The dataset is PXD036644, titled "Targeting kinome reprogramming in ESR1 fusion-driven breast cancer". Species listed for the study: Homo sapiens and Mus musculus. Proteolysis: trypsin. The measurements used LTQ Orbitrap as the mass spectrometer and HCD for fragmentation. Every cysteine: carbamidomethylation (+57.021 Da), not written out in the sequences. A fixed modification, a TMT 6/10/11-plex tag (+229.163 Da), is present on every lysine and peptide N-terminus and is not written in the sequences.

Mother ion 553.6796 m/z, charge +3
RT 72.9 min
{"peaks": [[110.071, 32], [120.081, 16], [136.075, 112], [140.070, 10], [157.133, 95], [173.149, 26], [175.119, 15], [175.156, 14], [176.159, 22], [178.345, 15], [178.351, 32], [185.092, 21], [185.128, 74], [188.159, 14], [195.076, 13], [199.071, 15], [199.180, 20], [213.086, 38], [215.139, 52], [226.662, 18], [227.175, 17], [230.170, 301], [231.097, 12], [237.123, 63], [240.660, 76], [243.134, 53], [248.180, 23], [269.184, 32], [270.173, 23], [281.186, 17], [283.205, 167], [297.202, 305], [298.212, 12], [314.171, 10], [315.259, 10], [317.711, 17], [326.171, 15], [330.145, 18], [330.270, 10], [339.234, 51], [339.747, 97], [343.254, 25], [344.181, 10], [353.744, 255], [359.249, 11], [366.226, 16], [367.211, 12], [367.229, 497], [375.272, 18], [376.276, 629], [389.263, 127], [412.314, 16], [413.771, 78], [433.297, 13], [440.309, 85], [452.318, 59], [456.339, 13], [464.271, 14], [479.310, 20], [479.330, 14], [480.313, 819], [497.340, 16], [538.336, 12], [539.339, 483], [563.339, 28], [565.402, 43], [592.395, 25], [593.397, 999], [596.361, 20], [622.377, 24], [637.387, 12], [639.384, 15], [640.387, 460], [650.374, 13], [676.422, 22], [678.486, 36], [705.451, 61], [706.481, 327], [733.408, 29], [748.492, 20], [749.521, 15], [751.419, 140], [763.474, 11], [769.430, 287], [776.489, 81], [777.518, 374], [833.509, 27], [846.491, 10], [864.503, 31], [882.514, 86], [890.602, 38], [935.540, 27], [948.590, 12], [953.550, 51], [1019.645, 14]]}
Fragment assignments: 376.276 = y1; 539.339 = y2; 270.173 = y2++; 640.387 = y3; 769.430 = y4; 882.514 = y5; 953.550 = y6; 367.229 = b1; 480.313 = b2; 240.660 = b2++; 593.397 = b3; 297.202 = b3++; 706.481 = b4; 353.744 = b4++; 777.518 = b5; 389.263 = b5++; 890.602 = b6; 1019.645 = b7; 359.249 = y1-NH3; 622.377 = y3-H2O; 751.419 = y4-H2O; 864.503 = y5-H2O; 935.540 = y6-H2O; 339.234 = a1; 452.318 = a2; 565.402 = a3; 678.486 = a4; 749.521 = a5; 157.133 = internal IA-CO; 185.128 = internal IA; 199.180 = internal IL-CO; 213.086 = internal ET-H2O; 215.139 = internal LE-CO; 227.175 = internal IL; 231.097 = internal ET; 243.134 = internal LE; 298.212 = internal LIA; 314.171 = internal ALE; 326.171 = internal LET-H2O; 344.181 = internal LET; 110.071 = Imm-H; 136.075 = Imm-Y; 230.170 = cleaved tag
Sequences that fit:
#1 HILIALETYK (confident, 99%)
Modified residues: only the fixed ones | Calculated mass: 1658.0173 Da | Error: -0.2 ppm | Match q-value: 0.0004 | Source protein: RNA-binding protein RO60 (RO60, P10155) | Location: 323-332 | Precursor neutral mass: 1658.017 Da | Peptide ends: one end was not made by the enzyme